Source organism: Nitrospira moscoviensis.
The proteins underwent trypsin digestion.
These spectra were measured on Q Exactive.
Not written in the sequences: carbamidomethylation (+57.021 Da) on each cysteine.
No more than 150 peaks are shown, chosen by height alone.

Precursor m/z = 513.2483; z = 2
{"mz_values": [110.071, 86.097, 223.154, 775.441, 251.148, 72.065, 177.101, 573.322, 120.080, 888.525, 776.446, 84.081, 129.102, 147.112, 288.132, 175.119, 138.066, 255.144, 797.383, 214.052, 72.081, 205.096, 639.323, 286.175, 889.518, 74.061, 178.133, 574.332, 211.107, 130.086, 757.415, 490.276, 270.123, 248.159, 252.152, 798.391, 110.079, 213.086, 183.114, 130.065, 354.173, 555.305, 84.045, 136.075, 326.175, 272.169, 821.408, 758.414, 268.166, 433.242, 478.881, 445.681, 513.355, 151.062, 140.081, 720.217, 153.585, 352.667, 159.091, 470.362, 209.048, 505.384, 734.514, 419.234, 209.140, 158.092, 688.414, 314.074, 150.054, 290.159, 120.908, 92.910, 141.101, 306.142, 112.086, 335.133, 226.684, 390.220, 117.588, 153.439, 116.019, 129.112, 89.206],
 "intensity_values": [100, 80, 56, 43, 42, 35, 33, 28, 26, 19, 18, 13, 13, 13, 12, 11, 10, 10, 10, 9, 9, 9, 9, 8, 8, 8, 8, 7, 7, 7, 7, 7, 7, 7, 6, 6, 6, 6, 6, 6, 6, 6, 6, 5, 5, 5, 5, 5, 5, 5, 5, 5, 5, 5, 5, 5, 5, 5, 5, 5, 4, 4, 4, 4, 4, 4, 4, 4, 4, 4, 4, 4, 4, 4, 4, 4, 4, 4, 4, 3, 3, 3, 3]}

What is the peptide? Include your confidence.
GFTM(+15.99)PDLTK 0.95

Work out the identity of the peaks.
imm T = 74.061 | imm K-NH3 = 84.081 | imm L/I = 86.097 | imm F = 120.080 | y(1)-H2O = 129.102 | y(1)-NH3 = 130.086 | y(1) = 147.112 | a(2) = 177.101 | b(2) = 205.096 | y(2) = 248.159 | b(3)-H2O = 288.132 | b(3) = 306.142 | y(5)-H2O = 555.305 | y(5) = 573.322 | y(7) = 821.408
Further peaks fit a co-eluting peptide: HLSVVFAPR (2+), giving y(1) = 175.119 | b(2) = 251.148 | y(2) = 272.169 | y(4) = 490.276 | y(6) = 688.414 | y(7) = 775.441 | y(8) = 888.525